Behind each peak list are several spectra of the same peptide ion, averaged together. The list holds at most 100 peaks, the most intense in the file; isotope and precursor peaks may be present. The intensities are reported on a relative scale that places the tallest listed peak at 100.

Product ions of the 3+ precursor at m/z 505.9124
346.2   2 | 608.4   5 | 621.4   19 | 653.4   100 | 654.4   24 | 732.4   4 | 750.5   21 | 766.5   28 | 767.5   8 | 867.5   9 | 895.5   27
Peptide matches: {"RDYAFIEFSDPR": "fairly confident, 90%"}
Monoisotopic mass: 1514.7154 Da; Matched intensity: 97%; Order taken from the database: R1-F5, F8-R12
Interpreted peaks: [(653.4, "b5"), (766.5, "b6"), (895.5, "b7"), (654.4, "b5 isotope"), (750.5, "y6"), (621.4, "y5"), (867.5, "a7"), (767.5, "b6 isotope"), (732.4, "y6-H2O")]

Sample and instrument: Derived from Zea mays. The method of fragmentation was HCD. The fragment scans are low resolution (about ±0.5 m/z).